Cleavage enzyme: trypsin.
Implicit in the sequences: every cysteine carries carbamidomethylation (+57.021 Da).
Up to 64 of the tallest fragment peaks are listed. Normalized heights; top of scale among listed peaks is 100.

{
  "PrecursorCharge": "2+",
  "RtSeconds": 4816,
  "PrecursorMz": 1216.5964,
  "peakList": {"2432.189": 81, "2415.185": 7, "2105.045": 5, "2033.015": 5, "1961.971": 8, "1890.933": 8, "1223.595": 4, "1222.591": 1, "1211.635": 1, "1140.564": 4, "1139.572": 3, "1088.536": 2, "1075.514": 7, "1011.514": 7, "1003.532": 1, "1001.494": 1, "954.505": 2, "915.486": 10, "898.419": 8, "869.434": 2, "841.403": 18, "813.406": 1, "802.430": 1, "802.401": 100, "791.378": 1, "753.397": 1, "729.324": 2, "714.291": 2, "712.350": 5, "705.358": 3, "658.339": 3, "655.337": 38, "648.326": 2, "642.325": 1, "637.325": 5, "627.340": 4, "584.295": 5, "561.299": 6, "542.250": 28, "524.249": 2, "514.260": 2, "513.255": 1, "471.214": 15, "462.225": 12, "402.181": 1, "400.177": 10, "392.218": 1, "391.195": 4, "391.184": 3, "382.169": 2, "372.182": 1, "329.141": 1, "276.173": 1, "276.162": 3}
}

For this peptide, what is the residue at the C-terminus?
Arginine (R)

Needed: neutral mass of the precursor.
2431.178 Da; that is (m/z − 1.00728) times 2.

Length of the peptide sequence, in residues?
Its length is 25 residues.

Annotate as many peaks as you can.
y2+ 276.162, b4+ 329.141, b5-H2O+ 382.169, y3+ 391.195, b5+ 400.177, y4+ 462.225, b6+ 471.214, a7+ 514.260, b7-H2O+ 524.249, b7+ 542.250, y5+ 561.299, a8+ 627.340, b8-H2O+ 637.325, y6+ 648.326, b8+ 655.337, y7+ 705.358, b9+ 712.350, y8+ 802.401, a10+ 813.406, b10+ 841.403, b11+ 898.419, y9+ 915.486, b12+ 1011.514, y10+ 1075.514, b13+ 1139.572, y11+ 1222.591, y18+ 1890.933, y19+ 1961.971, y20+ 2033.015, precursor+ 2432.189

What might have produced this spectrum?
AADAAAAIGEGLQAFCIPGSVADTR
Estimated probability: 0.99